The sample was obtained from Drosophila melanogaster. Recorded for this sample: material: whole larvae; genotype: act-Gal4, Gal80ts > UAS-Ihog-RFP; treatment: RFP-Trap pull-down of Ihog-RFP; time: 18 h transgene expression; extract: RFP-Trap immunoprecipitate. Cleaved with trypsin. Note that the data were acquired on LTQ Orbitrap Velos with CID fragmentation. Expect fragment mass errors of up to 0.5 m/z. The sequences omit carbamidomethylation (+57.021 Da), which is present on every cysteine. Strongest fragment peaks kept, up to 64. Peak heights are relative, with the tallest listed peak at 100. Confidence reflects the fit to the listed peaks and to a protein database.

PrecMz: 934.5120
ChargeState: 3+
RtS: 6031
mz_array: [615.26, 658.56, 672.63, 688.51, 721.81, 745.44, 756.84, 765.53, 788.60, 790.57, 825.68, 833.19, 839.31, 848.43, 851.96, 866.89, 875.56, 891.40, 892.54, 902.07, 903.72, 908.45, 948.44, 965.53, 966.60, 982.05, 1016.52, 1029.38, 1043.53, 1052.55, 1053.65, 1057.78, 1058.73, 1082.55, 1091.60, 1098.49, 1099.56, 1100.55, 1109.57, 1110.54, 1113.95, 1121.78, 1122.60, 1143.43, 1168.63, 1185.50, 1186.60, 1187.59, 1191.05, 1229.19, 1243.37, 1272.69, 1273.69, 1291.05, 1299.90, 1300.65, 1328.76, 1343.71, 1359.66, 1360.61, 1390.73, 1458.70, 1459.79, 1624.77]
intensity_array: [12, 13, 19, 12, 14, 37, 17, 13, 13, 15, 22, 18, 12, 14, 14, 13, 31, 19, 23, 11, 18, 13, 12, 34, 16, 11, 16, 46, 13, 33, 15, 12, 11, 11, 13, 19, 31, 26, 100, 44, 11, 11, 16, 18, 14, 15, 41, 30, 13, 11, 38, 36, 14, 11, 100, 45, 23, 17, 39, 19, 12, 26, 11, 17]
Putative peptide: TIILHKPAENLIVSYGSGYGGNSLLGK, 0.99
Modifications: none
Molecular formula: C127H205N33O38
Calculated monoisotopic mass: 2800.5123 Da
Mass error: +0.7 ppm
Protein: Phosphoenolpyruvate carboxykinase [GTP] (Pepck1, P20007)
Taxon: Drosophila melanogaster
Measured neutral mass: 2800.514 Da
Order not fixed by the main ion series: T1-I12, G21-N22, G26-K27
What each peak is: 745.44: y8, 908.45: y9 +Y, 965.53: y10 +G, 1052.55: y11 +S, 1109.57: y12 +G, 1272.69: y13 +Y, 1359.66: y14 +S, 1458.70: y15 +V, 1343.71: b12, 672.63: b12^2, 765.53: b14^2 +VS, 875.56: b16^2 +YG, 1029.38: b19^2 +SGY, 1057.78: b20^2 +G, 1143.43: b22^2 +GN, 1186.60: b23^2 +S, 1243.37: b24^2 +L, 1299.90: b25^2 +L, 948.44: y10-17, 1091.60: y12-18, 1099.56: b10-18, 688.51: b6-18 or y7, 966.60: y10 isotope, 1053.65: y11 isotope, 1100.55: b10-18 isotope, 1110.54: y12 isotope, 1273.69: y13 isotope, 1360.61: y14 isotope, 1459.79: y15 isotope